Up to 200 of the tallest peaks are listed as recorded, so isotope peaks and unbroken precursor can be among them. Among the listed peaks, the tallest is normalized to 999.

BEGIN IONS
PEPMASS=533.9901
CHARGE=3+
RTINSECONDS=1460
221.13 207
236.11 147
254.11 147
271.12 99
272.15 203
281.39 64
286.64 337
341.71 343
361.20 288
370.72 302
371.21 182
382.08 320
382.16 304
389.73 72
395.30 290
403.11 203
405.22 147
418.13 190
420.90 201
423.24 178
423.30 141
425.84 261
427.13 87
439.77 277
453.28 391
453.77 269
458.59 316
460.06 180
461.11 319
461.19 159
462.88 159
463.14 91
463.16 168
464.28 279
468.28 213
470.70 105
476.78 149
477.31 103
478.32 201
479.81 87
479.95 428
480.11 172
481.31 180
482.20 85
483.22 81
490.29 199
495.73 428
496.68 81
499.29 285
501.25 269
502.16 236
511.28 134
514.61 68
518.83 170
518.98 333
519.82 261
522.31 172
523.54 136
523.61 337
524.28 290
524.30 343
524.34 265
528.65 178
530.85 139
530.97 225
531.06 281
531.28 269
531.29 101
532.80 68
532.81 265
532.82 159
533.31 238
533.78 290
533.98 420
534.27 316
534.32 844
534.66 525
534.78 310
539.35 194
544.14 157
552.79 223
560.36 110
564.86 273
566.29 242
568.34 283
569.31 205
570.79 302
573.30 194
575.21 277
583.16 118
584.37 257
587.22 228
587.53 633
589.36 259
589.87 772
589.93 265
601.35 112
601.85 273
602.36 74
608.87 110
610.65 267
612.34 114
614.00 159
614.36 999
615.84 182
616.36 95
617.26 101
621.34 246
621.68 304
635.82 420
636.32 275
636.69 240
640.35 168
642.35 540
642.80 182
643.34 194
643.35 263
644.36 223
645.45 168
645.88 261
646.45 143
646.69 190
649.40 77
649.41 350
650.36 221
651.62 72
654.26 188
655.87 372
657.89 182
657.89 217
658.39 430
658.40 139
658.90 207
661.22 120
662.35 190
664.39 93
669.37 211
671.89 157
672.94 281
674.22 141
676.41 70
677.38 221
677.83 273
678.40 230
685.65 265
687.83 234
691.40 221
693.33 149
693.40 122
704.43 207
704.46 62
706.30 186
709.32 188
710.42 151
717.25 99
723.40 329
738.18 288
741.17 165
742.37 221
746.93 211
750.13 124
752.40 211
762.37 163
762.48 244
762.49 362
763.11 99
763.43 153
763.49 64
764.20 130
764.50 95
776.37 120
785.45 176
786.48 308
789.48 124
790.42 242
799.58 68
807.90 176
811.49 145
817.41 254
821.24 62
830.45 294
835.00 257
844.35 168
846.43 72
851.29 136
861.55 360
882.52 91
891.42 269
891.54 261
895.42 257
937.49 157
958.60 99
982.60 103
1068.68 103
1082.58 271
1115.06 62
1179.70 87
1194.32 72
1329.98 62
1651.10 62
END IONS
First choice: RGYKHPVLLLHPLG 90%
Mass error: +4.7 ppm
Share of listed intensity explained: 9%
Backbone bonds with an ion: 6 of 13
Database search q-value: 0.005
Residues whose order the peaks leave open: R1-H5, P12-G14
Assigned peaks:
ion	m/z
b6-H2O^2+	361.20
y4	423.24
y9^2+	479.81
b9-NH3^2+	524.30
b10^2+	589.36
b5	642.35
b5 isotope	643.35
b5 2nd isotope	644.36
y6	649.41
b11^2+	657.89
b11^2+ isotope	658.40
b11^2+ 2nd isotope	658.90
y7	762.49
y7 isotope	763.49
y8	861.55
y9	958.60

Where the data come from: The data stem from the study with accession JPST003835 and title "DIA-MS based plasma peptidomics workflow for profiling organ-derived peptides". Origin (species): Mus musculus. Conditions of this sample: material: liver; extract: endogenous peptide extract. Prep note: protease digestion skipped. Spectrometer: timsTOF HT.